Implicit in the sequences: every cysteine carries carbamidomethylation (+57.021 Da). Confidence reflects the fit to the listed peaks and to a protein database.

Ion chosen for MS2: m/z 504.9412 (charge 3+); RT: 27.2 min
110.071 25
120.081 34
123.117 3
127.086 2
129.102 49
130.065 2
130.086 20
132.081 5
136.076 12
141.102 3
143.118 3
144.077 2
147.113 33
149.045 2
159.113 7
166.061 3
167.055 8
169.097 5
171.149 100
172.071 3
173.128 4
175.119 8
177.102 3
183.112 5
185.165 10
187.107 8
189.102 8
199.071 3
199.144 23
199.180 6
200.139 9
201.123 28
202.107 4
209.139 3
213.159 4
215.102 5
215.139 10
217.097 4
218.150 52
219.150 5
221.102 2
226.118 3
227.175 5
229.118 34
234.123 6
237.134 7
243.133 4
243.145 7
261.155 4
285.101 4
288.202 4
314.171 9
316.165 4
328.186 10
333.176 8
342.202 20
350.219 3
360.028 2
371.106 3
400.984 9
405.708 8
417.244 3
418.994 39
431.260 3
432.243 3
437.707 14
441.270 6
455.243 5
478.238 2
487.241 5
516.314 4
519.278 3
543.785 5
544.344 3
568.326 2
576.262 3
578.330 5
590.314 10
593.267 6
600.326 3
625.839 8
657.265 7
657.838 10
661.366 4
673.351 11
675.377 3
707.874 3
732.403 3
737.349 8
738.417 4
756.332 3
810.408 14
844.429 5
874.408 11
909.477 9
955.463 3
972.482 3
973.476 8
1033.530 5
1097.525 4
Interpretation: VVDLIVHM(ox)ASVDAK
Certainty: firm
Formula: C66H113N17O21S | Precursor error: +0.0 ppm | Intensity explained: 68% | Cleavages seen: 12 of 13 | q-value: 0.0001 | Protein: Glyceraldehyde-3-phosphate dehydrogenase (Cthe_0137, A3DBP9) | Protein positions: 323-336 | Measured neutral mass: 1511.802 Da
Interpreted peaks:
mz,ion
171.149,a(2)
218.150,y(2)
129.102,y(1)-H2O
229.118,internal DL
147.113,y(1)
201.123,y(2)-NH3
110.071,Imm-H
199.144,b(2)
130.086,y(1)-NH3
342.202,internal DLI
437.707,y(8)++
810.408,y(8)-CH4SO
673.351,y(7)-CH4SO
874.408,y(8)
590.314,y(6)
185.165,internal IV-CO
657.838,y(12)++
328.186,internal VDL
314.171,b(3)
200.139,y(2)-H2O
909.477,y(9)-CH4SO
405.708,y(8)-CH4SO++
333.176,y(3)
625.839,y(12)-CH4SO++
973.476,y(9)
187.107,internal SV
737.349,y(7)
159.113,internal SV-CO
237.134,internal VH
441.270,internal VDLI
199.180,internal LI-CO
543.785,y(10)++
215.102,internal VD
487.241,y(9)++
455.243,y(9)-CH4SO++
169.097,internal SV-H2O
227.175,internal LI
285.101,internal HM(ox)
213.159,internal IV
600.326,y(11)++
519.278,y(5)
955.463,y(9)-H2O
432.243,y(4)
350.219,internal IVH
209.139,internal VH-CO
478.238,y(9)-H2O++
568.326,y(11)-CH4SO++

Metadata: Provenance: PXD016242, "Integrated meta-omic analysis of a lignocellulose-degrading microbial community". Sample details: organism: SEM1b microbial consortium (Ruminiclostridium thermocellum, Coprothermobacter proteolyticus, Methanothermobacter thermautotrophicus and others); material: cells from culture; medium: spruce cellulose medium; time: 13 h. Digestion protease: trypsin. Run on Q Exactive, fragmented with HCD.